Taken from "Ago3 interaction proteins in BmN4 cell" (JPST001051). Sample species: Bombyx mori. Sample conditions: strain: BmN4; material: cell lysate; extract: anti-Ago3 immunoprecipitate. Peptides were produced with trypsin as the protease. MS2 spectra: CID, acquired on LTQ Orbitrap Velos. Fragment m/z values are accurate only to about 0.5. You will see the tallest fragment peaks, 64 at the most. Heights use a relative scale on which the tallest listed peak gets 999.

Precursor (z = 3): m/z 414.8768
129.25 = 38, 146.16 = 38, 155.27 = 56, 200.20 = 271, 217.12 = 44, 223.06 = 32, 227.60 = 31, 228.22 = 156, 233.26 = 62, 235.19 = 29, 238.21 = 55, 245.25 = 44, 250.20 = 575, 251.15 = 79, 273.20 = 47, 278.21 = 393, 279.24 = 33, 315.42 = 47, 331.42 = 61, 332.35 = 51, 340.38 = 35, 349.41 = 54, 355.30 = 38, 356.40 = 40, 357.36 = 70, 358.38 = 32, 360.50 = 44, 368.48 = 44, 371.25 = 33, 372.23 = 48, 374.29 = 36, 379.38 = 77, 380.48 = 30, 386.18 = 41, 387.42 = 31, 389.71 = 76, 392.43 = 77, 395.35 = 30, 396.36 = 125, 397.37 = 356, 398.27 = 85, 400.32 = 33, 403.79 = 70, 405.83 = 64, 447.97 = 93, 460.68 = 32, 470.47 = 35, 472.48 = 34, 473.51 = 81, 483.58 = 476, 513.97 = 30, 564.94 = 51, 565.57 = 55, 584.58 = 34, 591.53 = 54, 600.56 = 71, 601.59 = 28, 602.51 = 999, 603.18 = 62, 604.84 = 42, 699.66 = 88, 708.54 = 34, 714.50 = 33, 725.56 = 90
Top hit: NYADRYEAIK
Confidence: 90%
PTMs: none
Formula: C55H83N15O18
Calculated mass: 1241.6041 Da
Share of listed intensity explained: 25%
Backbone bonds with an ion: 1 of 9
Source protein: Piwi-like protein Siwi (Siwi, A8D8P8)
Position in protein: 602-611
Protein's organism: Bombyx mori
Fragment assignments:
129.25 = 38 ?, 146.16 = 38 ?, 155.27 = 56 ?, 200.20 = 271 ?, 217.12 = 44 ?, 223.06 = 32 ?, 227.60 = 31 ?, 228.22 = 156 ?, 233.26 = 62 ?, 235.19 = 29 ?, 238.21 = 55 ?, 245.25 = 44 ?, 250.20 = 575 a2, 251.15 = 79 ?, 273.20 = 47 ?, 278.21 = 393 b2, 279.24 = 33 ?, 315.42 = 47 ?, 331.42 = 61 ?, 332.35 = 51 ?, 340.38 = 35 ?, 349.41 = 54 ?, 355.30 = 38 ?, 356.40 = 40 ?, 357.36 = 70 ?, 358.38 = 32 ?, 360.50 = 44 ?, 368.48 = 44 ?, 371.25 = 33 ?, 372.23 = 48 ?, 374.29 = 36 ?, 379.38 = 77 ?, 380.48 = 30 ?, 386.18 = 41 ?, 387.42 = 31 ?, 389.71 = 76 ?, 392.43 = 77 ?, 395.35 = 30 ?, 396.36 = 125 ?, 397.37 = 356 ?, 398.27 = 85 ?, 400.32 = 33 ?, 403.79 = 70 ?, 405.83 = 64 ?, 447.97 = 93 y7++ or b7-H2O++, 460.68 = 32 ?, 470.47 = 35 ?, 472.48 = 34 ?, 473.51 = 81 ?, 483.58 = 476 y8++, 513.97 = 30 ?, 564.94 = 51 ?, 565.57 = 55 ?, 584.58 = 34 ?, 591.53 = 54 ?, 600.56 = 71 ?, 601.59 = 28 ?, 602.51 = 999 ?, 603.18 = 62 ?, 604.84 = 42 ?, 699.66 = 88 ?, 708.54 = 34 ?, 714.50 = 33 ?, 725.56 = 90 ?